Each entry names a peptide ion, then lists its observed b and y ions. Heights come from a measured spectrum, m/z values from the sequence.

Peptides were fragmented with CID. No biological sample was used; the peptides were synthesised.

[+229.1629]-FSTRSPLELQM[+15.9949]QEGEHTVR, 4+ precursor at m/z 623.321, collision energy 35
256.651|11 "y4^2"
349.683|22 "y6^2"
361.213|11 "b4^2"
375.235|17 "y3"
491.565|11 "y12^3"
509.798|17 "b7^2"
512.294|83 "y4"
551.751|17 "y9^2"
565.318|6 "b3"
574.319|78 "b8^2"
590.621|6 "y15^3"
630.861|72 "b9^2"
641.337|17 "y5"
672.322|6 "y11^2"
694.890|100 "b10^2"
698.358|78 "y6"
706.016|17 "b16^3"
736.844|22 "y12^2"
739.698|6 "b17^3"
768.408|56 "b11^2"
772.721|6 "b18^3"
827.401|33 "y7"
832.437|33 "b12^2"
896.959|28 "b13^2"
925.469|11 "b14^2"
955.459|17 "y8"
989.991|22 "b15^2"

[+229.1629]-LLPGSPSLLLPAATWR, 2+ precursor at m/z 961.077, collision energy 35
343.254|22 "b1"
456.338|41 "b2"
462.246|1 "y3"
610.413|3 "b4"
684.885|3 "y13^2"
697.445|11 "b5"
701.373|21 "y6"
733.412|3 "y14^2"
789.954|7 "y15^2"
814.457|8 "y7"
881.529|2 "b7"
927.541|5 "y8"
994.613|5 "b8"
1040.625|3 "y9"
1107.698|10 "b9"
1127.657|2 "y10"
1220.782|17 "b10"
1224.710|32 "y11"
1311.742|4 "y12"
1368.763|6 "y13"
1388.871|1 "b12"
1459.909|1 "b13"
1465.816|100 "y14"
1560.956|2 "b14"
1578.900|14 "y15"
1747.036|1 "b15"

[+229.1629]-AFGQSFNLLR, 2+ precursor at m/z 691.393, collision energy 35
288.203|4 "y2"
301.207|39 "b1"
375.219|2 "y6^2"
401.287|5 "y3"
448.276|30 "b2"
505.297|15 "b3"
515.330|7 "y4"
633.356|37 "b4"
662.398|11 "y5"
720.388|32 "b5"
749.430|22 "y6"
867.456|22 "b6"
877.489|13 "y7"
934.510|69 "y8"
981.499|59 "b7"
1081.579|100 "y9"
1094.583|66 "b8"
1207.667|57 "b9"

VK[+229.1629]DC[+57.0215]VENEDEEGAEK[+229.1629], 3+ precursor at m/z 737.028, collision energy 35
376.276|58 "y1"
381.713|2 "y5^2"
416.233|3 "b5^2"
446.235|2 "y6^2"
457.334|5 "b2"
480.755|7 "b6^2"
503.748|7 "y7^2"
505.318|100 "y2"
537.776|8 "b7^2"
568.269|2 "y8^2"
572.361|14 "b3"
576.355|32 "y3"
602.297|24 "b8^2"
625.291|12 "y9^2"
633.377|88 "y4"
659.811|24 "b9^2"
689.812|17 "y10^2"
724.332|24 "b10^2"
762.419|34 "y5"
788.854|98 "b11^2"
817.364|34 "b12^2"
819.362|3 "y12^2"
831.460|10 "b5"
852.883|88 "b13^2"
876.875|5 "y13^2"
891.462|12 "y6"
917.404|66 "b14^2"
960.502|12 "b6"
1006.489|17 "y7"
1055.504|2 "y14^2"
1074.545|3 "b7"
1135.532|5 "y8"
1203.588|5 "b8"
1249.575|3 "y9"
1318.615|3 "b9"
1378.617|3 "y10"
1447.657|3 "b10"

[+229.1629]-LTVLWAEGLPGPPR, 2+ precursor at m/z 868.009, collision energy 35
343.254|31 "b1"
369.224|4 "y3"
426.246|16 "y4"
444.302|46 "b2"
523.299|75 "y5"
543.370|58 "b3"
636.383|7 "y6"
656.454|84 "b4"
693.404|100 "y7"
822.447|26 "y8"
842.534|37 "b5"
893.484|53 "y9"
913.571|29 "b6"
1042.613|50 "b7"
1079.563|80 "y10"
1099.635|38 "b8"
1192.647|59 "y11"
1212.719|55 "b9"
1291.716|21 "y12"
1309.772|1 "b10"
1366.793|6 "b11"
1392.763|46 "y13"
1560.899|2 "b13"

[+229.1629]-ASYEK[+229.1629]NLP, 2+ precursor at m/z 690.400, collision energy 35
301.207|61 "b1"
388.239|61 "b2"
551.303|61 "b3"
576.327|6 "b6^2"
632.869|6 "b7^2"
680.345|100 "b4"
700.456|94 "y4"
829.498|72 "y5"
992.561|56 "y6"
1079.593|100 "y7"
1151.646|28 "b6"

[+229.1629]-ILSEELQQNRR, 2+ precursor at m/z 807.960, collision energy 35
343.254|24 "b1"
456.338|16 "b2"
543.370|13 "b3"
580.294|3 "y9^2"
636.836|11 "y10^2"
672.413|39 "b4"
701.380|5 "y5"
720.904|79 "b10^2"
801.456|29 "b5"
814.464|11 "y6"
914.540|13 "b6"
943.507|24 "y7"
1042.598|16 "b7"
1159.581|5 "y9"
1170.657|8 "b8"
1272.666|5 "y10"
1284.700|13 "b9"
1440.801|100 "b10"

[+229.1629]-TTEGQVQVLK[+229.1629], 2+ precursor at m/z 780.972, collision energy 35
331.218|18 "b1"
376.276|74 "y1"
432.266|14 "b2"
489.360|77 "y2"
561.308|64 "b3"
588.428|49 "y3"
618.330|16 "b4"
716.487|66 "y4"
746.388|83 "b5"
815.555|56 "y5"
845.457|65 "b6"
943.614|15 "y6"
973.515|81 "b7"
1000.635|100 "y7"
1072.584|86 "b8"
1129.678|30 "y8"
1185.668|79 "b9"
1230.725|44 "y9"

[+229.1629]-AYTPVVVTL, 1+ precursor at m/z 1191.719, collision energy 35
464.271|12 "b2"
565.318|40 "b3"
627.408|4 "y6"
728.455|1 "y7"
761.440|39 "b5"
860.508|81 "b6"
959.576|100 "b7"
1060.624|44 "b8"

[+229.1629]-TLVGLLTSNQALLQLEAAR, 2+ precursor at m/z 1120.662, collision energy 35
317.193|3 "y3"
331.218|10 "b1"
444.302|39 "b2"
446.236|6 "y4"
543.370|54 "b3"
556.825|2 "y10^2"
559.320|12 "y5"
600.392|57 "b4"
687.378|21 "y6"
713.476|74 "b5"
800.462|29 "y7"
820.970|1 "y15^2"
826.560|64 "b6"
899.015|1 "y17^2"
913.547|21 "y8"
927.608|30 "b7"
955.557|1 "y18^2"
984.584|26 "y9"
1014.640|7 "b8"
1128.683|8 "b9"
1226.685|28 "y11"
1256.741|15 "b10"
1313.717|53 "y12"
1327.778|20 "b11"
1414.765|100 "y13"
1440.862|26 "b12"
1527.849|71 "y14"
1553.946|20 "b13"
1640.933|19 "y15"
1682.005|15 "b14"
1697.954|90 "y16"
1795.089|6 "b15"
1797.023|31 "y17"
1910.107|16 "y18"
1924.132|9 "b16"
1995.169|3 "b17"

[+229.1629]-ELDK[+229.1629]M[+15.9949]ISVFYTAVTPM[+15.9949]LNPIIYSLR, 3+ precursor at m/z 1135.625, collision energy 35
375.235|2 "y3"
472.297|1 "b2"
538.298|6 "y4"
587.324|7 "b3"
602.854|3 "b6^2"
646.370|2 "b7^2"
651.382|3 "y5"
666.871|11 "y11^2"
695.904|4 "b8^2"
717.395|6 "y12^2"
764.466|1 "y6"
769.439|17 "b9^2"
802.447|2 "y14^2"
850.970|23 "b10^2"
852.971|1 "y15^2"
861.519|16 "y7"
901.494|22 "b11^2"
934.503|2 "y16^2"
937.013|48 "b12^2"
944.582|2 "b4"
975.562|11 "y8"
986.547|100 "b13^2"
1008.037|3 "y17^2"
1037.071|88 "b14^2"
1057.571|2 "y18^2"
1085.597|18 "b15^2"
1088.646|11 "y9"
1091.617|11 "b5"
1101.087|3 "y19^2"
1159.115|4 "b16^2"
1204.701|1 "b6"
1215.657|4 "b17^2"
1235.682|4 "y10"
1272.678|14 "b18^2"
1291.733|2 "b7"
1332.734|88 "y11"
1377.747|8 "b20^2"
1390.802|4 "b8"
1409.776|8 "y22^2"
1433.782|57 "y12"
1467.290|2 "y23^2"
1515.820|11 "b22^2"
1532.850|18 "y13"
1537.870|6 "b9"
1559.336|2 "b23^2"
1603.888|8 "y14"
1615.879|4 "b24^2"
1700.933|1 "b10"
1704.935|4 "y15"
1801.981|2 "b11"
1867.999|3 "y16"
1873.018|3 "b12"
1972.087|6 "b13"

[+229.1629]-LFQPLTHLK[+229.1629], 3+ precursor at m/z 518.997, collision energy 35
313.713|55 "y3^2"
343.254|8 "b1"
364.237|29 "y4^2"
376.276|61 "y1"
469.305|21 "y6^2"
489.360|100 "y2"
490.323|29 "b2"
533.816|34 "b7^2"
590.358|23 "b8^2"
606.869|4 "y8^2"
618.381|79 "b3"
626.419|47 "y3"
715.434|2 "b4"
727.466|43 "y4"
828.518|32 "b5"
840.550|2 "y5"
929.566|35 "b6"
937.603|3 "y6"